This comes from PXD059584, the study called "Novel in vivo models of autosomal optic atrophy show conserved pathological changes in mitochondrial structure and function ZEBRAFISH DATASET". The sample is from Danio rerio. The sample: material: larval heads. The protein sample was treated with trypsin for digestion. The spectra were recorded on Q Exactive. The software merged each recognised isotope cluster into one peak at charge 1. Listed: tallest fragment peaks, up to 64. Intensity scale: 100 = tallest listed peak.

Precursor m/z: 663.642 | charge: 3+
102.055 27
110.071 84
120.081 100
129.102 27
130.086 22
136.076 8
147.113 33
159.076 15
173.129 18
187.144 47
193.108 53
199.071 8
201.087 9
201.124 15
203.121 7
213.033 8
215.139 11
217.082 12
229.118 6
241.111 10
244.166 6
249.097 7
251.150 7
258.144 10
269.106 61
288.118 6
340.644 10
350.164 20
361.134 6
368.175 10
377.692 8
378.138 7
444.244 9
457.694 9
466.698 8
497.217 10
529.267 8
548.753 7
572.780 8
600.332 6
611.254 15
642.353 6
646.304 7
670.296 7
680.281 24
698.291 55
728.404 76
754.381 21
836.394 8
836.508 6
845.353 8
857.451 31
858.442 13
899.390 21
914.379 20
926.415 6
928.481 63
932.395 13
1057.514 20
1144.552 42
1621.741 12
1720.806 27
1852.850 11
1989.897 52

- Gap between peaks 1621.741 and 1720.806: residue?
  The observed gap, 99.065, agrees with the residue mass of valine (V), 99.068.

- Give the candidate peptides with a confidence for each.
  1. HMVENSFSEAEGARPAEK - 99%

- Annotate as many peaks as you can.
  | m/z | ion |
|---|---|
| 120.081 | imm. F |
| 110.071 | imm. H |
| 728.404 | y7 |
| 928.481 | y9 |
| 269.106 | b2 |
| 698.291 | b6 |
| 1144.552 | y11 |
| 147.113 | y1 |
| 857.451 | y8 |
| 1720.806 | y16 |
| 102.055 | imm. E |
| 129.102 | y1-H2O |
| 680.281 | b6-H2O |
| 130.086 | y1-NH3 |
| 914.379 | b8-H2O |
| 1057.514 | y10 |
| 350.164 | b3-H2O |
| 201.124 | int VE-CO |
| 611.254 | b5 |
| 932.395 | b8 |
| 1621.741 | y15 |
| 217.082 | int SE |
| 241.111 | a2 |
| 368.175 | b3 |
| 340.644 | b6-H2O++ |
| 258.144 | y2-H2O |
| 497.217 | b4 |
| 457.694 | b8-H2O++ |
| 444.244 | y4 |
| 201.087 | int EA |
| 845.353 | b7 |
| 199.071 | int SE-H2O |
| 466.698 | b8++ |
| 572.780 | y11++ |
| 529.267 | y10++ |
| 670.296 | a6 |
| 229.118 | int VE |
| 288.118 | int SEA |
| 926.415 | y17++ |

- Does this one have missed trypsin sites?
  No missed cleavages.

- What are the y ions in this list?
  y1, y4, y7, y8, y9, y10, y11, y15, y16 and y17.

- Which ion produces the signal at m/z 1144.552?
  m/z 1144.552 is labelled y11, which refers to the last 11 residues (SEAEGARPAEK), charge 1+.

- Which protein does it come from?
  Matrilin-4 isoform X1 (matn4, A0AC58JRA4), residues 797 to 814.